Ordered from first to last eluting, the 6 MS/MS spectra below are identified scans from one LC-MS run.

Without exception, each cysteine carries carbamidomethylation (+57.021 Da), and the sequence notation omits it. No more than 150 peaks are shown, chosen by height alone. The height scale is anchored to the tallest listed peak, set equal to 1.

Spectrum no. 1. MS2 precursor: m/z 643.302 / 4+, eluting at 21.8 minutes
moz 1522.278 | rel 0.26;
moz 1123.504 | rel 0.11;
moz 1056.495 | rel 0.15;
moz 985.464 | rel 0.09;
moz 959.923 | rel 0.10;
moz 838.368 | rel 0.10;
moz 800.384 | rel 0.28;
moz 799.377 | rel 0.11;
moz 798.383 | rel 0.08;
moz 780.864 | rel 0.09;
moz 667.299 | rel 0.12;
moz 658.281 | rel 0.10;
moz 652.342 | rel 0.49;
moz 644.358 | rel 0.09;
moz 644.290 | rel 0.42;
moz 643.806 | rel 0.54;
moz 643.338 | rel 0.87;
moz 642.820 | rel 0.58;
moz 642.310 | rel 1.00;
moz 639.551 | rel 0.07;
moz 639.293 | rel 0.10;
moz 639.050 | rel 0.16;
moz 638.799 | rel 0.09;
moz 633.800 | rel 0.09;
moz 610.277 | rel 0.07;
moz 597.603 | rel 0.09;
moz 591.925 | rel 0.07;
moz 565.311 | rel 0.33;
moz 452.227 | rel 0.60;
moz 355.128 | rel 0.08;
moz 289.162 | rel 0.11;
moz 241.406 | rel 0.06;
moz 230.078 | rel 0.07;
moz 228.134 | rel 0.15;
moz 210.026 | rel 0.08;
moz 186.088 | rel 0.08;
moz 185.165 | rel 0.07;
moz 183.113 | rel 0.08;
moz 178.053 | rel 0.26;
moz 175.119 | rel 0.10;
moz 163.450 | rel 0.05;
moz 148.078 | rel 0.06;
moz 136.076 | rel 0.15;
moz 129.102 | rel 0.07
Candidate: RKQFDDNNNSNINDNQSIYNR via the M+1 peak
Probability correct: 0.98
Neutral mass: 2569.179 Da (M+1 peak)
Identified fragments:
- 136.08: imm. Y
- 175.12: y1+
- 228.13: int NI
- 230.08: int DN
- 289.16: y2+
- 452.23: y3+
- 565.31: y4+
- 610.28: b10++
- 638.80: prec-NH3++++
- 639.05: prec-NH3++++ isotope
- 652.34: y5+
- 667.30: b11++
- 780.86: b13++
- 838.37: b14++

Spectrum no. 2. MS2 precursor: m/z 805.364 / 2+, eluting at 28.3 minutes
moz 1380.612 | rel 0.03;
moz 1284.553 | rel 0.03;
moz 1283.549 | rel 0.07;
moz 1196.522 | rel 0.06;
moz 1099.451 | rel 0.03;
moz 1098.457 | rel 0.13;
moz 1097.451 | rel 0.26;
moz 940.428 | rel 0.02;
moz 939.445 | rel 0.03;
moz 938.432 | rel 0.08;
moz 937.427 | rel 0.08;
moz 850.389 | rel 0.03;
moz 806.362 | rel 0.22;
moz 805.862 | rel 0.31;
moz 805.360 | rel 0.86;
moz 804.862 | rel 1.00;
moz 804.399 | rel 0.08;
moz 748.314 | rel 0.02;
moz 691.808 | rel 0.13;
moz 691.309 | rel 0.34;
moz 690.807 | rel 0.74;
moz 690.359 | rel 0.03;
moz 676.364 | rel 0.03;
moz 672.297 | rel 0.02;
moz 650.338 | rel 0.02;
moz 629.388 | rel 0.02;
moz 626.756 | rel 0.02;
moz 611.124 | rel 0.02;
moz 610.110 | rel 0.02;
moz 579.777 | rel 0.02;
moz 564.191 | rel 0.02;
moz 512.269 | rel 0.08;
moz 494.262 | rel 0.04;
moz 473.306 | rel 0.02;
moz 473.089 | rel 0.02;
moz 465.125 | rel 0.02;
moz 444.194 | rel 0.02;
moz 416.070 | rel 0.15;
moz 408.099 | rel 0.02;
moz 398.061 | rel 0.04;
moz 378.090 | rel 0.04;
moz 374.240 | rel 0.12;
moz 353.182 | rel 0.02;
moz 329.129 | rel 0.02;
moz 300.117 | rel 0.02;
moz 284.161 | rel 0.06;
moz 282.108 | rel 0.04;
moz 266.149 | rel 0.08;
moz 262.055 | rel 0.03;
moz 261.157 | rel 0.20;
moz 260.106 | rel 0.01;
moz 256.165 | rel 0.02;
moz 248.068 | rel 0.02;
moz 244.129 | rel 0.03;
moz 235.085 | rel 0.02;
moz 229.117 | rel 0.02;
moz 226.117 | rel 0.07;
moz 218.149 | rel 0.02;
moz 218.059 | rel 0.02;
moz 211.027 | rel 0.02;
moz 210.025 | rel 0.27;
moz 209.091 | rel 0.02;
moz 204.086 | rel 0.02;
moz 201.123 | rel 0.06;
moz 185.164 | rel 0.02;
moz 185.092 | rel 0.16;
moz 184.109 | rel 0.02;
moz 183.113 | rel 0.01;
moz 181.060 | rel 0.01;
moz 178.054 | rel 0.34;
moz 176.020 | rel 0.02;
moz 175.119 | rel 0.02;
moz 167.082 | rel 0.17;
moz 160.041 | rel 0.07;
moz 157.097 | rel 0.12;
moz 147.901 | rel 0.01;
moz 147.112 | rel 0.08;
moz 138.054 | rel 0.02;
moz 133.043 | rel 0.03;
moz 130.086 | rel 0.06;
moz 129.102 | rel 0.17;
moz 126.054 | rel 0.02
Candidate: LDPSVCSCGCVLNK via the M+1 peak
Probability correct: 0.99
Neutral mass: 1608.713 Da (M+1 peak)
Identified fragments:
- 129.10: y1-H2O+
- 130.09: y1-NH3+
- 133.04: imm. C(cam)
- 147.11: y1+
- 157.10: int PS-CO
- 167.08: int PS-H2O
- 185.09: int PS
- 201.12: a2+
- 218.06: int CG
- 229.12: b2+
- 244.13: y2-NH3+
- 248.07: int CS
- 260.11: int VC
- 261.16: y2+
- 266.15: int PSV-H2O
- 282.11: int DPS-H2O
- 284.16: int PSV
- 300.12: int DPS
- 374.24: y3+
- 378.09: int CGC
- 408.10: int CSC
- 444.19: int PSVC
- 473.31: y4+
- 494.26: b5-H2O+
- 512.27: b5+
- 672.30: b6+
- 690.36: y6+
- 690.81: y12++
- 691.31: y12++ isotope
- 691.81: y12++ 2nd isotope
- 748.31: y13++
- 804.86: prec++
- 805.36: prec++ isotope
- 805.86: prec++ 2nd isotope
- 806.36: prec++ 3rd isotope
- 850.39: y7+
- 937.43: y8+
- 938.43: y8+ isotope
- 1097.45: y9+
- 1098.46: y9+ isotope
- 1099.45: y9+ 2nd isotope
- 1196.52: y10+
- 1283.55: y11+
- 1284.55: y11+ isotope
- 1380.61: y12+

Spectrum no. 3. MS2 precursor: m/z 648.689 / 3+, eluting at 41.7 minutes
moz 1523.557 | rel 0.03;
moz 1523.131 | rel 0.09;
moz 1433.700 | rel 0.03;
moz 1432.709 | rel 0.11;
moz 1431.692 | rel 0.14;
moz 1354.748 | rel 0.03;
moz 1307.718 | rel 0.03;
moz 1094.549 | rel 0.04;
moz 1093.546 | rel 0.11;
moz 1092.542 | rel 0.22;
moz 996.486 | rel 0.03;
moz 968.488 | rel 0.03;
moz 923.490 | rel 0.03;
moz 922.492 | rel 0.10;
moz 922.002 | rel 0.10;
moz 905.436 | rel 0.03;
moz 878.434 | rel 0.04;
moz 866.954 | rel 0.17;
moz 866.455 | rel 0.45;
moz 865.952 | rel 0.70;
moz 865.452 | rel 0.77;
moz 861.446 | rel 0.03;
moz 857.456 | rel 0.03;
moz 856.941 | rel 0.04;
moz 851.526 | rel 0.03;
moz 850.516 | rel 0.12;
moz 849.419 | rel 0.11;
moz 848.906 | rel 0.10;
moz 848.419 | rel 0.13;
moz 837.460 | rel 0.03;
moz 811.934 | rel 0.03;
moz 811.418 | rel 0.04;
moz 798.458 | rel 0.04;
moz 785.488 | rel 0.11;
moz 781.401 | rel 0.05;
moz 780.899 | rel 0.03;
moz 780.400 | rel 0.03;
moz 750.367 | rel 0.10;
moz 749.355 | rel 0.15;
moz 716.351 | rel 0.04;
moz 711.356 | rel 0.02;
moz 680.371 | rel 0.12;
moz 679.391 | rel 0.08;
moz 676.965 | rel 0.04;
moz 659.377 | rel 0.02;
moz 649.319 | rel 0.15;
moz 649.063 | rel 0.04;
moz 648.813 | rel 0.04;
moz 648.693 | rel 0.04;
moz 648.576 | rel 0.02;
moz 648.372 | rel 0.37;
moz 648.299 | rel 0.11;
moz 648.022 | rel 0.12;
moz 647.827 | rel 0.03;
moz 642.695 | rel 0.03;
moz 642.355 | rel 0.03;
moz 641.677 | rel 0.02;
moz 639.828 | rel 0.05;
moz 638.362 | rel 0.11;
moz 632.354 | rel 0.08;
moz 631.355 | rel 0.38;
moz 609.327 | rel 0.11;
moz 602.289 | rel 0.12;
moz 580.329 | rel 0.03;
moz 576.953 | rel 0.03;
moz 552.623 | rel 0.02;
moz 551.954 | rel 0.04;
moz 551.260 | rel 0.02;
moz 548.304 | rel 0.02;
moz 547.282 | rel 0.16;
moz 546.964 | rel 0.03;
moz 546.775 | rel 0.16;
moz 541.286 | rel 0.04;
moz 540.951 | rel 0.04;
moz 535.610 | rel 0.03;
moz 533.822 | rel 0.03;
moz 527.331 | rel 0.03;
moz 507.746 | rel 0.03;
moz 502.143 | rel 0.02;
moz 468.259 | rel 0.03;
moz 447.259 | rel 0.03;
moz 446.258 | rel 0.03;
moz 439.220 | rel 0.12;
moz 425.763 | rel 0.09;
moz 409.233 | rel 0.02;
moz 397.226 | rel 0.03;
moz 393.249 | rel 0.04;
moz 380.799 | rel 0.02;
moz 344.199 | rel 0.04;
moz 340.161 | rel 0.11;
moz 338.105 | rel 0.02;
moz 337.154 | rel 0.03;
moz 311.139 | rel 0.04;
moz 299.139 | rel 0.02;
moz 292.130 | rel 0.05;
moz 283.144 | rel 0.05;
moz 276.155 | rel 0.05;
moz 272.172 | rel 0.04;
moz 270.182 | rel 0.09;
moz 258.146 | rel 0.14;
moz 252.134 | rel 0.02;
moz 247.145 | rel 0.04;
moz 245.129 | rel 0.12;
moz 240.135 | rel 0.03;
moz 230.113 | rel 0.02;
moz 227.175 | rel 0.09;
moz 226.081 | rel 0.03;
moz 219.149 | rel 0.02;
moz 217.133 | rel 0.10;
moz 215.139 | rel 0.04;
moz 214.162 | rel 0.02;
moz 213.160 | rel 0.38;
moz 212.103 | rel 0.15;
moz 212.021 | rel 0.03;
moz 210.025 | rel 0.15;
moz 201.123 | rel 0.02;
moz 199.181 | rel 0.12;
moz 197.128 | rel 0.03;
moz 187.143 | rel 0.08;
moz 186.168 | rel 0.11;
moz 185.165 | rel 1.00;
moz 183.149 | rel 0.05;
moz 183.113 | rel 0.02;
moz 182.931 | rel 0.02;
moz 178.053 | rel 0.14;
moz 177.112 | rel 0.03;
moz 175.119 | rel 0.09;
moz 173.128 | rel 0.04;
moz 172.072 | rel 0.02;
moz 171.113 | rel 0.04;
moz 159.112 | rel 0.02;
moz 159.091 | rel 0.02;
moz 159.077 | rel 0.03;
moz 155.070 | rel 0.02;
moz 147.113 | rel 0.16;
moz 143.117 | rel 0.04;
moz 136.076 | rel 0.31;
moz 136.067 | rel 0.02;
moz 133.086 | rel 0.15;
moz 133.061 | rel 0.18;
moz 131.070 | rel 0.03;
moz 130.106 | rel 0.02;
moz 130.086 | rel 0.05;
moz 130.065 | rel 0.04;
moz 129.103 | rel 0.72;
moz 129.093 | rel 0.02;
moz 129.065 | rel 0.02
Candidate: VIGIKPNQPFVFYYEK via the M+2 peak
Probability correct: 0.99
Neutral mass: 1943.045 Da (M+2 peak)
Identified fragments:
- 129.10: y1-H2O+
- 130.09: y1-NH3+
- 130.11: y1-H2O+ isotope
- 136.08: imm. Y
- 143.12: int IG-CO
- 147.11: y1+
- 171.11: int IG
- 185.17: a2+
- 186.17: a2+ isotope
- 212.10: int PN
- 213.16: b2+
- 214.16: b2+ isotope
- 217.13: int PF-CO
- 219.15: int FV-CO
- 245.13: int PF
- 247.15: int FV
- 258.15: y2-H2O+
- 270.18: b3+
- 276.16: y2+
- 283.14: int FY-CO
- 311.14: int FY
- 340.16: int PNQ
- 344.20: int PFV
- 425.76: b8++
- 439.22: y3+
- 468.26: int KPNQ
- 546.78: y8++
- 547.28: y8++ isotope
- 602.29: y4+
- 642.36: prec-NH3+++
- 642.70: prec-NH3+++ isotope
- 648.02: prec+++
- 716.35: y11++
- 749.36: y5+
- 780.40: y12++
- 780.90: y12++ isotope
- 781.40: y12++ 2nd isotope
- 848.42: y6+
- 849.42: y6+ isotope
- 850.52: b8+
- 851.53: b8+ isotope
- 856.94: y14-NH3++
- 865.45: y14++
- 865.95: y14++ isotope
- 866.46: y14++ 2nd isotope
- 866.95: y14++ 3rd isotope
- 922.00: y15++
- 1092.54: y8+
- 1093.55: y8+ isotope
- 1094.55: y8+ 2nd isotope
- 1431.69: y11+

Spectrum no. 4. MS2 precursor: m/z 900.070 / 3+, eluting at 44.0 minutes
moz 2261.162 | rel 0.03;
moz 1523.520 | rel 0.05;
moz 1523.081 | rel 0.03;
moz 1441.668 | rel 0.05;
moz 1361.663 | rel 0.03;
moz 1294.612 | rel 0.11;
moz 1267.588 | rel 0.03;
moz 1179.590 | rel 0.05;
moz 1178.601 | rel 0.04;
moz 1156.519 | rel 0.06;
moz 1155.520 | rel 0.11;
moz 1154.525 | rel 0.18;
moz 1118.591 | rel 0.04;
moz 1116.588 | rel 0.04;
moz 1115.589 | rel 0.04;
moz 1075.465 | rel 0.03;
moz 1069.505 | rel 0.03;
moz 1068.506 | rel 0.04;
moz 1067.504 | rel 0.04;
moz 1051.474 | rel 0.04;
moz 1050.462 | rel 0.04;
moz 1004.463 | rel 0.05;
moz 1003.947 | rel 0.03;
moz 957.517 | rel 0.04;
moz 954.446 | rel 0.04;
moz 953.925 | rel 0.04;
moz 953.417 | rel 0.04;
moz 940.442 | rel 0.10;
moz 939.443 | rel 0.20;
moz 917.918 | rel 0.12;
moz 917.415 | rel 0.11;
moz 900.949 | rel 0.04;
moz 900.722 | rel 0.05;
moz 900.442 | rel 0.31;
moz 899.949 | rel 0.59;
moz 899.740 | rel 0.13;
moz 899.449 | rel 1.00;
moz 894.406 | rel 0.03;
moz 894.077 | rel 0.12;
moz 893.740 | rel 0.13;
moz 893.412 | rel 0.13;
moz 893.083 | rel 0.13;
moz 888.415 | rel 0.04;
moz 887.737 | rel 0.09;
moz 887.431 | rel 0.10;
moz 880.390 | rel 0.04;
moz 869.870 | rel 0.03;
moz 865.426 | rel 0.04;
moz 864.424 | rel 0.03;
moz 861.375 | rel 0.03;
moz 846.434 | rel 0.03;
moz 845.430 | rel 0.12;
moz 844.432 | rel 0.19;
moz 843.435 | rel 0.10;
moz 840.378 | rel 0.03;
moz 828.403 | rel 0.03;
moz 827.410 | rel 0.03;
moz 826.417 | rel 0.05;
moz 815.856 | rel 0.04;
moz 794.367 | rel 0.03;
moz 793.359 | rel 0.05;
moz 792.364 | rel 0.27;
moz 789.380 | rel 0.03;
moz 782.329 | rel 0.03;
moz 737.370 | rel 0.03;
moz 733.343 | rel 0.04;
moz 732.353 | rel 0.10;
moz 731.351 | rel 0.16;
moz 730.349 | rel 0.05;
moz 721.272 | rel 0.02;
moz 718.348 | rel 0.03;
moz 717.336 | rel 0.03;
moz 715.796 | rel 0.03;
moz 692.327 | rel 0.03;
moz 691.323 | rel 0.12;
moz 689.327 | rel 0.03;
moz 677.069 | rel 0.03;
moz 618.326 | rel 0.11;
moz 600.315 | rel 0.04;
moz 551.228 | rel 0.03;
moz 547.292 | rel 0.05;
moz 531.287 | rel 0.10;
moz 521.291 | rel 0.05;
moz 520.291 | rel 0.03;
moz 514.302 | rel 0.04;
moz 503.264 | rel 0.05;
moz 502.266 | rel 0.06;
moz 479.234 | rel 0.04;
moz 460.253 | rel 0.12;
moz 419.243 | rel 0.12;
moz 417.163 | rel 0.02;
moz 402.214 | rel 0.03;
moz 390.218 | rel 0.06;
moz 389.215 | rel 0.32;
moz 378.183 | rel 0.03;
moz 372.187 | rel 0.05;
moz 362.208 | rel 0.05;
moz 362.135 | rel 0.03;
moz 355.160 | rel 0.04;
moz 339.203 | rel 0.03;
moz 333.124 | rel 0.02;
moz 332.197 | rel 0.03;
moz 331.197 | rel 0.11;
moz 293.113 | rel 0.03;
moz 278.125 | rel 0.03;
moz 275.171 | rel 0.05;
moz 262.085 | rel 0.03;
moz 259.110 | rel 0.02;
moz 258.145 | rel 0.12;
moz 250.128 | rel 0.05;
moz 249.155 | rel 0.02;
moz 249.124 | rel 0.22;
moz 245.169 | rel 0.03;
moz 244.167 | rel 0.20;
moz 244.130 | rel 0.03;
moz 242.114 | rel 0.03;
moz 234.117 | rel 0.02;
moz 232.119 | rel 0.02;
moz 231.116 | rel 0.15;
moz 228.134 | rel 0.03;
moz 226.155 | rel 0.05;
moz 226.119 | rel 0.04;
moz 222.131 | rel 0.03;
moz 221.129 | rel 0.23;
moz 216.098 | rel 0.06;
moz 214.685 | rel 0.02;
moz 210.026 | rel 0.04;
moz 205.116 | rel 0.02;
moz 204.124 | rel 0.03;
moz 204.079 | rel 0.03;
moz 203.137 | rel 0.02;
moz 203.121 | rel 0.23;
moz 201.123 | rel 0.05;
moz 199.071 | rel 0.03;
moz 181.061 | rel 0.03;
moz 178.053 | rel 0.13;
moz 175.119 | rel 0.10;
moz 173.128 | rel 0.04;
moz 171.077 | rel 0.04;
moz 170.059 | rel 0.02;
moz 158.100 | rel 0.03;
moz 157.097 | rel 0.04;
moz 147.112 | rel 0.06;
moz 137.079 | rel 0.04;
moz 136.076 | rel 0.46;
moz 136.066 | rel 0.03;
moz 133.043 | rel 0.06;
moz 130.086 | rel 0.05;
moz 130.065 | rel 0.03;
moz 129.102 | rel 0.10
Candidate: TFINAACSGEYESLSQFTCAANQK via the M+1 peak
Probability correct: 0.99
Neutral mass: 2697.188 Da (M+1 peak)
Identified fragments:
- 129.10: y1-H2O+
- 130.09: y1-NH3+
- 133.04: imm. C(cam)
- 136.08: imm. Y
- 137.08: imm. Y isotope
- 147.11: y1+
- 173.13: int SL-CO
- 201.12: int SL
- 216.10: int SQ
- 221.13: a2+
- 222.13: a2+ isotope
- 228.13: int IN
- 231.12: b2-H2O+
- 232.12: b2-H2O+ isotope
- 249.12: b2+
- 250.13: b2+ isotope
- 258.15: y2-NH3+
- 262.09: int TC
- 275.17: y2+
- 293.11: int EY
- 333.12: int TCA
- 362.21: b3+
- 372.19: y3-NH3+
- 389.22: y3+
- 390.22: y3+ isotope
- 460.25: y4+
- 531.29: y5+
- 547.29: b5+
- 600.32: b6-H2O+
- 618.33: b6+
- 691.32: y6+
- 692.33: y6+ isotope
- 733.34: y13-H2O++
- 792.36: y7+
- 888.42: y15++
- 899.74: prec+++
- 939.44: y8+
- 940.44: y8+ isotope
- 1050.46: y9-NH3+
- 1051.47: b10+
- 1067.50: y9+
- 1068.51: y9+ isotope
- 1069.51: y9+ 2nd isotope
- 1154.53: y10+
- 1155.52: y10+ isotope
- 1156.52: y10+ 2nd isotope
- 1267.59: y11+

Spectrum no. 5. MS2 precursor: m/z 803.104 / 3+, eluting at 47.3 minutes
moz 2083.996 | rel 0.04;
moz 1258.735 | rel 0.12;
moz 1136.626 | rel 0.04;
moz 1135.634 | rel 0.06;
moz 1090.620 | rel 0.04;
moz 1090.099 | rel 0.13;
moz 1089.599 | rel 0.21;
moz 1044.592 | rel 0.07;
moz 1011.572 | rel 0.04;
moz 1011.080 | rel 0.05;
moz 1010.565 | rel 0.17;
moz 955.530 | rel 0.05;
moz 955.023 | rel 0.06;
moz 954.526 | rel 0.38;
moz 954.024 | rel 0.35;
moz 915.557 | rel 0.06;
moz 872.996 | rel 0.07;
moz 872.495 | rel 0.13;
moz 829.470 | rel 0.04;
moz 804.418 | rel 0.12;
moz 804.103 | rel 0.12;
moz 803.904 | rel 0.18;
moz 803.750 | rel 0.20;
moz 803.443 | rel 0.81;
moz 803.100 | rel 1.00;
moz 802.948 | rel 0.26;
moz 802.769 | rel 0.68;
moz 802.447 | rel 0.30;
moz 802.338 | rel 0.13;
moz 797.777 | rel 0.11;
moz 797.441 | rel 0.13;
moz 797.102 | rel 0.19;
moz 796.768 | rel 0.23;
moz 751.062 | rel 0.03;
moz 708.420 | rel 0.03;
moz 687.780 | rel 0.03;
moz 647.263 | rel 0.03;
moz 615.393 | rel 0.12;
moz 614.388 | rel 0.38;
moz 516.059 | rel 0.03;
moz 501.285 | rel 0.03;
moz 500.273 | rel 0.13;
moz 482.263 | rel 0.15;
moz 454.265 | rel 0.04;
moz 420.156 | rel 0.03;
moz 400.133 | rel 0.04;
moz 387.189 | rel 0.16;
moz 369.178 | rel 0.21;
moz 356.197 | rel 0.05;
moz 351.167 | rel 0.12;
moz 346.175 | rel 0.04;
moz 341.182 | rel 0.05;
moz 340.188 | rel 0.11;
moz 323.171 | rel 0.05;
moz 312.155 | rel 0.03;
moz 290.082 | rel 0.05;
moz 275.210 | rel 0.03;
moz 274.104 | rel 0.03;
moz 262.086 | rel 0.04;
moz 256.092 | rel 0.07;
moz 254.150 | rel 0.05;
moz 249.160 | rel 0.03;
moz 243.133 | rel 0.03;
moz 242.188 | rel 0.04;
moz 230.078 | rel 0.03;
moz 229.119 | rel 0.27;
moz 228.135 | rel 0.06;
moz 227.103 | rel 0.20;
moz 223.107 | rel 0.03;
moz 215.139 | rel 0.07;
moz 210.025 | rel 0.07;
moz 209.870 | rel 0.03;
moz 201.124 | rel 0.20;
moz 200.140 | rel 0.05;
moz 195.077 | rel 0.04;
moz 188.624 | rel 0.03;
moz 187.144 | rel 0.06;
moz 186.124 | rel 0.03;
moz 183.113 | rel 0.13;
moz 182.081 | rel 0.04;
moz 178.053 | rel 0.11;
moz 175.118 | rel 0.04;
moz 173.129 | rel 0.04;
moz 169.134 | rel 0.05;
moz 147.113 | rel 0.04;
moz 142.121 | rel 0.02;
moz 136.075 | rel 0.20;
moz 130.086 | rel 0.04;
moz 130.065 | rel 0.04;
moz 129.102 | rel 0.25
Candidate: LDGTIYSIEGVTLETTVPELKK via the M+1 peak
Probability correct: 0.90
Neutral mass: 2406.290 Da (M+1 peak)
Identified fragments:
- 129.10: y1-H2O+
- 130.09: y1-NH3+
- 136.08: imm. Y
- 147.11: y1+
- 187.14: int TI-CO
- 201.12: a2+
- 215.14: int TI
- 227.10: int PE
- 229.12: b2+
- 242.19: int LK
- 243.13: int IE
- 256.09: int DGT-H2O
- 274.10: int DGT
- 275.21: y2+
- 340.19: int PEL
- 369.18: b4-H2O+
- 387.19: b4+
- 482.26: b5-H2O+
- 500.27: b5+
- 614.39: y5+
- 615.39: y5+ isotope
- 796.77: prec-H2O+++
- 797.10: prec-H2O+++ isotope
- 797.44: prec-H2O+++ 2nd isotope
- 797.78: prec-H2O+++ 3rd isotope
- 802.77: prec+++
- 803.10: prec+++ isotope
- 872.50: y16++
- 873.00: y16++ isotope
- 915.56: y8+
- 954.02: y17++
- 954.53: y17++ isotope
- 955.02: y17++ 2nd isotope
- 955.53: y17++ 3rd isotope
- 1010.57: y18++
- 1044.59: y9+
- 1089.60: y20++
- 1090.10: y20++ isotope
- 1258.74: y11+

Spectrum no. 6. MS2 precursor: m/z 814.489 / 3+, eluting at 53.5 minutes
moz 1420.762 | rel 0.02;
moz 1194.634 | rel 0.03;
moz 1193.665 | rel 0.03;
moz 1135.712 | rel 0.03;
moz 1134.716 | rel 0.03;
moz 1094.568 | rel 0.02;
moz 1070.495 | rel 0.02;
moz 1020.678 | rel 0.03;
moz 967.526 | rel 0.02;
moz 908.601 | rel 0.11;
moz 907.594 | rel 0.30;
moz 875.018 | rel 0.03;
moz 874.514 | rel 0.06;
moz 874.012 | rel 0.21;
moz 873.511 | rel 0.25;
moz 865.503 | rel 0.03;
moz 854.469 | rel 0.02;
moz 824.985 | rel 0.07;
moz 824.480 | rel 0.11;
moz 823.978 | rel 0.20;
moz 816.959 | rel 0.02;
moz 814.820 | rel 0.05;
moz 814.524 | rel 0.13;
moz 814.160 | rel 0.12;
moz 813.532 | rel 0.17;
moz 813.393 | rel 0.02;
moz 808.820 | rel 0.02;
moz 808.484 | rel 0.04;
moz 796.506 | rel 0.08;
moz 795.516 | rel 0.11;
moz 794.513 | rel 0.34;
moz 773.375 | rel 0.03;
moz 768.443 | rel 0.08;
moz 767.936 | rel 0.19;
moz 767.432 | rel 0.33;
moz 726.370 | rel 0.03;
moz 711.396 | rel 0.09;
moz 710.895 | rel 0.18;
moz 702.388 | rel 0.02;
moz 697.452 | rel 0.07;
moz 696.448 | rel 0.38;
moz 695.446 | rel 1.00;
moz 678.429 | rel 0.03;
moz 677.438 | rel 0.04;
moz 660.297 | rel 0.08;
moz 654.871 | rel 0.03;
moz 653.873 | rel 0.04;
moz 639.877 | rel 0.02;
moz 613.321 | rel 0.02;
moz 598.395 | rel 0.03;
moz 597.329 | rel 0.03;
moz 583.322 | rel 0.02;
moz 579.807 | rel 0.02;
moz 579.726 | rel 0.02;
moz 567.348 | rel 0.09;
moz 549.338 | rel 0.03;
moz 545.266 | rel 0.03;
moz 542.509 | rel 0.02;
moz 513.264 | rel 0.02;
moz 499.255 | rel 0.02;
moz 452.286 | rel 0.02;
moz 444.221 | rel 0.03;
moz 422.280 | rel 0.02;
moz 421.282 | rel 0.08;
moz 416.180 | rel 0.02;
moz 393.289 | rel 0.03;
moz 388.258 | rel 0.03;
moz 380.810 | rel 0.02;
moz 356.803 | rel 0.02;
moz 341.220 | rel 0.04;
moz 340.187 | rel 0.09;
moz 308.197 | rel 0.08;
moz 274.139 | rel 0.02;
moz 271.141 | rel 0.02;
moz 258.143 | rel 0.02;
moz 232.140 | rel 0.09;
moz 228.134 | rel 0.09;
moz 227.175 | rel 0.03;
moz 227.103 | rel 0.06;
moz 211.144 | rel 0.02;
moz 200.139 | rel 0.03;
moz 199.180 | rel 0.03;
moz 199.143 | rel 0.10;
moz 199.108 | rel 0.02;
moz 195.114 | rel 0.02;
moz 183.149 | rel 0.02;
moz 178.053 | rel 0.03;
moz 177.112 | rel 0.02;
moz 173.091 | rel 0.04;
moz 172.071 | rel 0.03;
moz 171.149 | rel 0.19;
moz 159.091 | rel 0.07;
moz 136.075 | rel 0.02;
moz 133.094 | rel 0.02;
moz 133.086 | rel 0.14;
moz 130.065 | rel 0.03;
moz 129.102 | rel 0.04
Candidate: VVGNELNKPELINILVPPLLQK via the M+1 peak
Probability correct: 0.99
Neutral mass: 2440.445 Da (M+1 peak)
Identified fragments:
- 129.10: y1-H2O+
- 171.15: a2+
- 172.07: int GN
- 183.15: int PL-CO
- 195.11: int PP
- 199.11: int PE-CO
- 199.14: b2+
- 199.18: int LI-CO
- 200.14: int LN-CO
- 211.14: int PL
- 227.10: int PE
- 227.18: int LI
- 228.13: int LN
- 258.14: y2-NH3+
- 271.14: int VGN
- 308.20: int PPL
- 340.19: int PEL
- 341.22: int LIN
- 388.26: y3+
- 421.28: int PPLL
- 452.29: int PLLQ
- 499.26: b5+
- 549.34: int PPLLQ
- 597.33: b11++
- 598.40: y5+
- 653.87: b12++
- 678.43: y6-NH3+
- 695.45: y6+
- 696.45: y6+ isotope
- 697.45: y6+ 2nd isotope
- 702.39: b13-NH3++
- 710.90: b13++
- 711.40: b13++ isotope
- 726.37: b7+
- 767.43: b14++
- 767.94: b14++ isotope
- 768.44: b14++ 2nd isotope
- 794.51: y7+
- 795.52: y7+ isotope
- 808.48: prec-NH3+++
- 808.82: prec-NH3+++ isotope
- 814.16: prec+++
- 823.98: b15++
- 824.48: b15++ isotope
- 824.99: b15++ 2nd isotope
- 854.47: b8+
- 873.51: b16++
- 874.01: b16++ isotope
- 874.51: b16++ 2nd isotope
- 875.02: b16++ 3rd isotope
- 907.59: y8+
- 908.60: y8+ isotope
- 1020.68: y9+
- 1134.72: y10+
- 1135.71: y10+ isotope
- 1193.67: b11+
- 1420.76: b13+

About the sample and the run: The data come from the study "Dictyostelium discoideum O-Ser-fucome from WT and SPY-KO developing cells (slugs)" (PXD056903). The specimen is from Dictyostelium discoideum. Sample details: strain: AX3; genotype: wild type; treatment: immunoprecipitation with anti-O-Ser-fucose antibody; extract: anti-FOS immunoprecipitate. Cleaved with trypsin. Instrument: Q Exactive Plus (fragmentation by HCD).